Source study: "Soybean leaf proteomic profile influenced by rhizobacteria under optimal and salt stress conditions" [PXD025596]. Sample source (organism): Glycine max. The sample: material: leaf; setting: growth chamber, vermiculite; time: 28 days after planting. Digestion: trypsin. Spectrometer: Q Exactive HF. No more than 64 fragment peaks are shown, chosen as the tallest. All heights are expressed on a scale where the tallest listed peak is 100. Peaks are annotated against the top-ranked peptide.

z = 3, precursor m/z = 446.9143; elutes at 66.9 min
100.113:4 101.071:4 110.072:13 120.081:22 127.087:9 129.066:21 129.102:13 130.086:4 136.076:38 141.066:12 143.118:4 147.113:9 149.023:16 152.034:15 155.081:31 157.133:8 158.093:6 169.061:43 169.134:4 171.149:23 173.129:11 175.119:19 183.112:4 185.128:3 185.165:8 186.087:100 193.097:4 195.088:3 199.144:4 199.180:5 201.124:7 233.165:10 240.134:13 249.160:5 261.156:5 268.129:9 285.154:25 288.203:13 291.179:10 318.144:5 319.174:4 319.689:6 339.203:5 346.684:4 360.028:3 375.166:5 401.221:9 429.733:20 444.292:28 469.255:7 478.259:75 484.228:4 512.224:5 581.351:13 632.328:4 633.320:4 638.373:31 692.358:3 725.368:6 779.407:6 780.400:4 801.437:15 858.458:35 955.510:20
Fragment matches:
* 101.07 = imm(Q)
* 110.07 = imm(H)
* 127.09 = internal-PG-CO
* 136.08 = imm(Y)
* 155.08 = internal-PG
* 158.09 = a2
* 169.06 = b2-NH3
* 171.15 = internal-VV-CO
* 175.12 = y1
* 186.09 = b2
* 195.09 = internal-GH
* 199.14 = internal-VV
* 268.13 = b3-NH3
* 285.15 = b3
* 288.20 = y2
* 291.18 = y5++
* 318.14 = internal-PGY
* 319.69 = y6++
* 375.17 = internal-PGYG
* 401.22 = y7++
* 429.73 = y8++
* 444.29 = y4
* 478.26 = y9++
* 512.22 = internal-PGYGH
* 581.35 = y5
* 638.37 = y6
* 801.44 = y7
* 858.46 = y8
* 955.51 = y9
Best match: GQVVPGYGHGVLR (0.99)
Molecular formula: C60H95N19O16
Matched intensity: 70%
Bond coverage: 10 of 12
Neutral mass: 1337.721 Da